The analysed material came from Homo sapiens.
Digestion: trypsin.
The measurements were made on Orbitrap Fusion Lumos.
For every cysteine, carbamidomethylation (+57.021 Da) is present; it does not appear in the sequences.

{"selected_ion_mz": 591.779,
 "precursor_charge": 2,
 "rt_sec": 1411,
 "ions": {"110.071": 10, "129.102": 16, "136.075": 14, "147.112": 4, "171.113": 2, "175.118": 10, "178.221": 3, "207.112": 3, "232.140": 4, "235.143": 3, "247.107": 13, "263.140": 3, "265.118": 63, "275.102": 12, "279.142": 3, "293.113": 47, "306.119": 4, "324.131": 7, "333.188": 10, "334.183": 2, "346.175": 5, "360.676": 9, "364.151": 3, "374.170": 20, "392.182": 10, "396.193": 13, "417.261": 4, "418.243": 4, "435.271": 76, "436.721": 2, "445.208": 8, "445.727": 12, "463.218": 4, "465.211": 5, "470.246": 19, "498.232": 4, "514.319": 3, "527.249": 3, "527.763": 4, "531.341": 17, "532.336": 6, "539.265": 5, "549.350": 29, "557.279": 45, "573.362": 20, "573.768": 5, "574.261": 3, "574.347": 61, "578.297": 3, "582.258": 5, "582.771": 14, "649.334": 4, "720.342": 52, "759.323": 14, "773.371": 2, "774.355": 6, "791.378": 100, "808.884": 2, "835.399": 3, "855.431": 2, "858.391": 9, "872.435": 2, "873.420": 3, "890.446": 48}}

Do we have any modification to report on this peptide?
None to report.

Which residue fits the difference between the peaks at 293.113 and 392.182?
Peak-to-peak difference 99.069; matches valine (V), residue mass 99.068.

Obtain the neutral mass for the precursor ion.
1181.543 Da = 2 × (m/z − 1.00728).

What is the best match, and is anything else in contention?
EYVAYSHTGR [firm, 99%]

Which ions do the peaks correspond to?
110.07 [Imm-H], 136.08 [Imm-Y], 171.11 [VA internal], 175.12 [y1], 232.14 [y2], 235.14 [YV-28 internal], 263.14 [YV internal], 265.12 [a2], 275.10 [b2-18], 279.14 [y5^2+], 293.11 [b2], 333.19 [y3], 360.68 [y6^2+], 374.17 [b3-18], 392.18 [b3], 396.19 [y7^2+], 436.72 [y8-18^2+], 445.21 [b4-18], 445.73 [y8^2+], 463.22 [b4], 470.25 [y4], 539.27 [y5-18], 557.28 [y5], 582.77 [prec-18^2+], 720.34 [y6], 773.37 [y7-18], 774.36 [y7-17], 791.38 [y7], 872.44 [y8-18], 873.42 [y8-17], 890.45 [y8]

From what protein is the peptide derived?
Endoplasmic reticulum-Golgi intermediate compartment protein 1 (ERGIC1, Q969X5), residues 215 to 224.